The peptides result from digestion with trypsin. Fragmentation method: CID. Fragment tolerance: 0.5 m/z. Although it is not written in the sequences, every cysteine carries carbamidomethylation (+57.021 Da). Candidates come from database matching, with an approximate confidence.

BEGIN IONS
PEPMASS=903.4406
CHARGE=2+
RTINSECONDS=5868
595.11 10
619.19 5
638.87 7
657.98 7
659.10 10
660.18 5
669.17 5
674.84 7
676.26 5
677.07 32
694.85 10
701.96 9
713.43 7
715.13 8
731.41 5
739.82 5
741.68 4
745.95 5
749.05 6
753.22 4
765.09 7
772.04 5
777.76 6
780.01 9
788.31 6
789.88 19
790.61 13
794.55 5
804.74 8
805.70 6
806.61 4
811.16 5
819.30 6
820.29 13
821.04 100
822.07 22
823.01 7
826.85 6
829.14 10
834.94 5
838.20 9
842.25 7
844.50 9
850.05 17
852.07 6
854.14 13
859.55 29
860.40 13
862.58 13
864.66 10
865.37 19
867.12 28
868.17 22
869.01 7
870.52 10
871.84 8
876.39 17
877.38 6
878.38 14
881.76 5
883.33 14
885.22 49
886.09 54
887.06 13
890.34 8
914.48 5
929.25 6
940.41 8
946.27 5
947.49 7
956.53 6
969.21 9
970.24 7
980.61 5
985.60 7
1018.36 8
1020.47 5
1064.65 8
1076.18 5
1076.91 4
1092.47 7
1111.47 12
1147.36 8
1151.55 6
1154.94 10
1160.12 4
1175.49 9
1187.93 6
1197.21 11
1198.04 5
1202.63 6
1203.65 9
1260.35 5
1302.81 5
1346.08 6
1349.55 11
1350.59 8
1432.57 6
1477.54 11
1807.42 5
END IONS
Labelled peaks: [(947.49, "y8"), (1018.36, "y9"), (1147.36, "y10"), (1432.57, "y13"), (659.10, "b6"), (788.31, "b7"), (859.55, "b8"), (1202.63, "b12"), (1349.55, "b13"), (1477.54, "b14"), (660.18, "b6 M+1"), (1350.59, "b13 M+1")]
Candidate peptides:
1) FLIGDIEASQGAFQYF	90%
Calculated mass: 1804.8672 Da
Share of listed intensity explained: 11%
Bonds covered: 7 of 15
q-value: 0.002
Termini: one end was not made by the enzyme
Order taken from the database: F1-I3, G4-I6, S9-A12, Y15-F16